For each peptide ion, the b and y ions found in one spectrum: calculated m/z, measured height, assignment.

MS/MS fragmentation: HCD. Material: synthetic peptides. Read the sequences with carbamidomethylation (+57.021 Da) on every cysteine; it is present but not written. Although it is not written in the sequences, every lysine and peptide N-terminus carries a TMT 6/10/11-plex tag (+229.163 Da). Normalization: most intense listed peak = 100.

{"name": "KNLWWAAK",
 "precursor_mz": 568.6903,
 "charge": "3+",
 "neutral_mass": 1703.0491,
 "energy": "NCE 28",
 "ms2": [[294.218, 4, "b1^2"], [351.239, 21, "b2^2"], [352.718, 2, "y4^2"], [376.276, 23, "y1"], [407.781, 68, "b3^2"], [447.313, 41, "y2"], [500.821, 100, "b4^2"], [518.350, 64, "y3"], [587.428, 3, "b1"], [593.860, 52, "b5^2"], [629.379, 28, "b6^2"], [664.898, 11, "b7^2"], [701.471, 6, "b2"], [704.429, 67, "y4"], [814.555, 11, "b3"], [890.509, 25, "y5"], [1000.634, 11, "b4"], [1003.593, 4, "y6"], [1117.636, 3, "y7"], [1186.714, 2, "b5"], [1257.751, 2, "b6"]]}

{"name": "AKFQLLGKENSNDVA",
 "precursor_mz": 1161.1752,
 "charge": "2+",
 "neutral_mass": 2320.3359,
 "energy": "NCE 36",
 "ms2": [[301.207, 23, "b1"], [658.465, 46, "b2"], [787.523, 31, "b8^2"], [805.534, 23, "b3"], [852.045, 28, "b9^2"], [909.066, 24, "b10^2"], [933.592, 52, "b4"], [952.582, 10, "b11^2"], [1009.604, 18, "b12^2"], [1011.075, 9, "y14^2"], [1046.676, 37, "b5"], [1067.117, 100, "b13^2"], [1105.569, 6, "y8"], [1116.651, 16, "b14^2"], [1159.760, 28, "b6"], [1162.590, 24, "y9"], [1216.782, 11, "b7"], [1275.674, 14, "y10"], [1388.758, 9, "y11"], [1663.885, 3, "y13"]]}

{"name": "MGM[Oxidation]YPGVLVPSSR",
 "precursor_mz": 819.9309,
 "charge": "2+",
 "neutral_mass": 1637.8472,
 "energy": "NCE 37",
 "ms2": [[175.119, 50, "y1"], [262.151, 11, "y2"], [349.183, 4, "y3"], [361.211, 31, "b1"], [418.232, 26, "b2"], [446.236, 83, "y4"], [456.269, 2, "y9^2"], [545.304, 18, "y5"], [565.268, 17, "b3"], [611.318, 21, "y11^2"], [658.388, 16, "y6"], [728.331, 19, "b4"], [757.457, 6, "y7"], [814.478, 13, "y8"], [882.405, 12, "b6"], [911.531, 100, "y9"], [981.474, 14, "b7"], [1074.594, 27, "y10"], [1094.558, 11, "b8"], [1193.626, 5, "b9"], [1278.651, 3, "y12"], [1464.743, 1, "b12"]]}